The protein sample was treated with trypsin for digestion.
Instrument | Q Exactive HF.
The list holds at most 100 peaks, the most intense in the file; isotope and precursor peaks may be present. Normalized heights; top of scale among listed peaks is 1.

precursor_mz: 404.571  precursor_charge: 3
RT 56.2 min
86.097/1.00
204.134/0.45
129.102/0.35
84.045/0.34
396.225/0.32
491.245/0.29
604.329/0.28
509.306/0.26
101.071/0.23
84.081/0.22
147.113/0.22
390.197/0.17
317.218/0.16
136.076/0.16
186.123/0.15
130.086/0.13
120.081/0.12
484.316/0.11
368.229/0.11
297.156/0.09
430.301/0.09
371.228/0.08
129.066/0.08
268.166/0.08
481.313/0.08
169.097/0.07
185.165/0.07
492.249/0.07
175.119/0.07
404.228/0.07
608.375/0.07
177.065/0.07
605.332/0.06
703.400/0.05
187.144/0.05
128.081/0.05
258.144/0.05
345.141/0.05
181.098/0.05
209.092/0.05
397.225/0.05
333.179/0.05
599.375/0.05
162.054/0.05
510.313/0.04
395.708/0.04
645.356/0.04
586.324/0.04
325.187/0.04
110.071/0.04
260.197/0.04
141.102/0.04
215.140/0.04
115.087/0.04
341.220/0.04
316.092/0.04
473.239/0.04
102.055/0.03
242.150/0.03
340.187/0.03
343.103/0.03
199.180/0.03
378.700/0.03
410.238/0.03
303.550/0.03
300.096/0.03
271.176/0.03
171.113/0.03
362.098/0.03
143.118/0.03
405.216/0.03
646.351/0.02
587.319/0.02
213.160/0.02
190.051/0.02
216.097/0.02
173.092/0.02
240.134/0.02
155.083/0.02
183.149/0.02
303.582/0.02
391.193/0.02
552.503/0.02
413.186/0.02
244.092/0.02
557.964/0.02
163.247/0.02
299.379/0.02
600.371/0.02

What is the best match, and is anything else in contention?
PAVGAIVLTGGEK
Certainty: almost certain, 99%

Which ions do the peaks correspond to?
immonium E-H2O 84.045, immonium K-NH3 84.081, immonium L/I 86.097, internal GA-CO 101.071, immonium E 102.055, internal GA 129.066, y(1)-H2O 129.102, y(1)-NH3 130.086, a(2) 141.102, internal AV-CO 143.118, y(1) 147.113, b(2) 169.097, internal AV 171.113, internal IV-CO 185.165, internal LT-CO 187.144, internal IV 213.160, internal LT 215.140, internal TGG 216.097, internal GAI 242.150, internal GGE 244.092, y(2)-H2O 258.144, b(3) 268.166, b(4) 325.187, y(3) 333.179, internal VGAI 341.220, internal TGGE 345.141, a(5) 368.229, internal VLTG 371.228, y(4) 390.197, b(5) 396.225, b(5) isotope 397.225, y(5)-H2O 473.239, a(6) 481.313, y(5) 491.245, y(5) isotope 492.249, b(6) 509.306, b(6) isotope 510.313, y(6)-H2O 586.324, y(6) 604.329, y(6) isotope 605.332, b(7) 608.375, y(7) 703.400

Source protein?
Enoyl-CoA hydratase, mitochondrial (ECHS1, Q58DM8), residues 80 to 92; number of other genes with the same peptide: 1.

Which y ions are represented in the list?
y1, y3, y4, y5, y6 and y7.

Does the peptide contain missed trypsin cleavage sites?
No, none.